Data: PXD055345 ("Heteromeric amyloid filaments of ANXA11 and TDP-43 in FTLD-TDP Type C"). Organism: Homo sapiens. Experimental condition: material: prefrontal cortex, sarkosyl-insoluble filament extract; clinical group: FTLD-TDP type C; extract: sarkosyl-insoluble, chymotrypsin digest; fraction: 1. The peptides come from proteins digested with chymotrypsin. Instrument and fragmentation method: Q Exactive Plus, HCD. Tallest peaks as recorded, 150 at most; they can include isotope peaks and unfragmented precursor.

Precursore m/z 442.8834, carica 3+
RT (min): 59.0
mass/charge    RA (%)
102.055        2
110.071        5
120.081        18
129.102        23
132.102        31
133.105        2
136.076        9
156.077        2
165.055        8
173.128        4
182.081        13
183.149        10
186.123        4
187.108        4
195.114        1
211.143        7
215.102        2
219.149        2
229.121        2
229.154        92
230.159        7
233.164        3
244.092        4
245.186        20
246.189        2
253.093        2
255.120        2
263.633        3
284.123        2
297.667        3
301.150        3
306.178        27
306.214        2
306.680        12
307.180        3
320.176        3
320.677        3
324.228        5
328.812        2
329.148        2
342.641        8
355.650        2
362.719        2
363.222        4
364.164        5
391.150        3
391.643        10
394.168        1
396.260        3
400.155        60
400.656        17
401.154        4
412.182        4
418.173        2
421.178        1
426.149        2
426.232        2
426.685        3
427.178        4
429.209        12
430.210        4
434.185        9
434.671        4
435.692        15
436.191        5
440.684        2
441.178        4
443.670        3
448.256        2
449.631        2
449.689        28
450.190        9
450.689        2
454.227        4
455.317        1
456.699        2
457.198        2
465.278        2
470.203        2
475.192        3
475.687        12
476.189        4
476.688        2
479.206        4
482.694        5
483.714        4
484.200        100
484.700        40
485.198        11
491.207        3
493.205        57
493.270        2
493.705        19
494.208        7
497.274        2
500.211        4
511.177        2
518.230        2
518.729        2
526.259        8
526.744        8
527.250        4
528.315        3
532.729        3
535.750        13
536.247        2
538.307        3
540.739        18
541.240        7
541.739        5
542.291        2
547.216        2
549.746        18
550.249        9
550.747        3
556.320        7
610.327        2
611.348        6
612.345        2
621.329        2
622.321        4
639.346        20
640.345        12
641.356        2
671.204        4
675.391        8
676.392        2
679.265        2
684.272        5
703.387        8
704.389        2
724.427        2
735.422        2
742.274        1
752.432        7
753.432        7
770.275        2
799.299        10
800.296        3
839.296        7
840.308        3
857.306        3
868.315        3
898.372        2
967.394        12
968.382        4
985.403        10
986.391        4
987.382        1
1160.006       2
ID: KC[Carbamidomethyl]EEHDVSLPL (99%)
Calculated mass: 1325.6286 Da
Bonds covered: 8 of 10
Source protein: Ganglioside-induced differentiation-associated protein 1 (GDAP1, Q8TB36)
Location: 50-60
Order taken from the database: K1-E3
Fragment annotation: {"484.200": "b8-H2O²⁺", "229.154": "y2", "400.155": "b6²⁺", "493.205": "b8²⁺", "484.700": "b8-H2O²⁺ iso1", "132.102": "y1", "449.689": "b7²⁺", "493.705": "b8²⁺ iso1", "549.746": "b9²⁺", "540.739": "b9-H2O²⁺", "400.656": "b6²⁺ iso1", "967.394": "b8-H2O", "485.198": "b8-H2O²⁺ iso2", "985.403": "b8", "391.643": "b6-NH3²⁺", "799.299": "b6", "550.249": "b9²⁺ iso1", "450.190": "b7²⁺ iso1", "342.641": "b5²⁺", "230.159": "y2 iso1", "541.240": "b9-H2O²⁺ iso1", "211.143": "y2-H2O", "494.208": "b8²⁺ iso2", "541.739": "b9-H2O²⁺ iso2", "110.071": "immonium H", "684.272": "b5", "324.228": "y3-H2O", "968.382": "b8-NH3", "401.154": "b6²⁺ iso2", "187.108": "internal-VS", "441.178": "b7-NH3²⁺", "800.296": "b6 iso1", "550.747": "b9²⁺ iso2", "391.150": "b6-H2O²⁺", "898.372": "b7", "547.216": "b4", "440.684": "b7-H2O²⁺", "418.173": "b3", "133.105": "y1 iso1", "511.177": "internal-EEHD", "450.689": "b7²⁺ iso2", "102.055": "immonium E", "215.102": "internal-DV", "253.093": "internal-HD"}